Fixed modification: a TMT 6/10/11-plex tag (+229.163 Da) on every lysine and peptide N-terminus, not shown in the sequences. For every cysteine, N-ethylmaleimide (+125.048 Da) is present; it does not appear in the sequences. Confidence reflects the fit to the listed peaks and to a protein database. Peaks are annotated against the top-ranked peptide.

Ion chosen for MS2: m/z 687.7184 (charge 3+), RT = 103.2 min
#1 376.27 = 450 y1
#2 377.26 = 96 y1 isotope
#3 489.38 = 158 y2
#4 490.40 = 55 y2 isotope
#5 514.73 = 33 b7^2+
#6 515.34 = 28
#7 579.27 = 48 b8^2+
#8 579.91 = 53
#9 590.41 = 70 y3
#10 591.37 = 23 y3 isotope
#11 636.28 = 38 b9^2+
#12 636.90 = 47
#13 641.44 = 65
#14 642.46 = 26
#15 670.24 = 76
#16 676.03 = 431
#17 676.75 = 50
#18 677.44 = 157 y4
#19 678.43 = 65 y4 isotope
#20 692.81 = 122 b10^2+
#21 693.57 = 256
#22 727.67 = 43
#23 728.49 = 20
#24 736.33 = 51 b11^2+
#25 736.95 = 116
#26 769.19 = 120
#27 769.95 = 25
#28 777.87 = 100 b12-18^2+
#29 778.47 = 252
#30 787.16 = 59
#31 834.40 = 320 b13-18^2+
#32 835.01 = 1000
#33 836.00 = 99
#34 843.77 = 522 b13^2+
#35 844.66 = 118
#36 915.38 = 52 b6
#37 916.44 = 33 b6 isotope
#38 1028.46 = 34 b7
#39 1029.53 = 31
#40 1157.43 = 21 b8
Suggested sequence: ACVDTALENLSTLK (probable)
Mods: only the fixed ones
Precursor error: +5.1 ppm
Protein match: Fatty acid synthase (Fasn, P19096)
Residues whose order the peaks leave open: A1-A6

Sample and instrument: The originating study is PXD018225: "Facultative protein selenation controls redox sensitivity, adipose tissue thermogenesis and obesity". Species sampled: Mus musculus. Proteins were proteolysed with trypsin. Spectra were acquired by CID fragmentation; the instrument was LTQ Orbitrap Velos. The fragment scans are low resolution (about ±0.5 m/z).